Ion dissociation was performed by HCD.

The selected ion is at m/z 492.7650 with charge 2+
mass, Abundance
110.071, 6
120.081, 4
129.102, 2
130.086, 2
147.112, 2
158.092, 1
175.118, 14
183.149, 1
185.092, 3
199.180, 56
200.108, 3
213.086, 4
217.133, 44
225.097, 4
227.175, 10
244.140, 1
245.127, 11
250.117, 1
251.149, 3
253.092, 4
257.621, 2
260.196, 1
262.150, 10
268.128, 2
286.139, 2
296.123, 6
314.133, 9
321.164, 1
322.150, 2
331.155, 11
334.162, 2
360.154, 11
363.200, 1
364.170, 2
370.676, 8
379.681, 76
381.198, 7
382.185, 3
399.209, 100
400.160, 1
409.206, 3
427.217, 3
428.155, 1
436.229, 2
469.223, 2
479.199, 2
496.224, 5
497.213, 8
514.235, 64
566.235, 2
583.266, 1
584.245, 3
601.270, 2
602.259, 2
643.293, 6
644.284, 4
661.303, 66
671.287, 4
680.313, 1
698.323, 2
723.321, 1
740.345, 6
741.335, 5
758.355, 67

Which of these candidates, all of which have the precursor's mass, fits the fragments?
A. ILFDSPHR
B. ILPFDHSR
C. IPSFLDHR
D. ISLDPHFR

Answer: B

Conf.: confident, 99%
Fragment ions: {"175.118": "y1", "262.150": "y2", "399.209": "y3", "514.235": "y4", "257.621": "y4++", "661.303": "y5", "331.155": "y5++", "758.355": "y6", "379.681": "y6++", "227.175": "b2", "158.092": "y1-NH3", "244.140": "y2-H2O", "381.198": "y3-H2O", "382.185": "y3-NH3", "496.224": "y4-H2O", "497.213": "y4-NH3", "643.293": "y5-H2O", "322.150": "y5-H2O++", "740.345": "y6-H2O", "741.335": "y6-NH3", "370.676": "y6-H2O++", "427.217": "y7-H2O++", "199.180": "a2", "217.133": "internal PF-CO", "225.097": "internal HS", "245.127": "internal PF", "253.092": "internal DH", "360.154": "internal PFD", "400.160": "internal FDH", "584.245": "internal PFDHS", "110.071": "immonium H", "120.081": "immonium F"}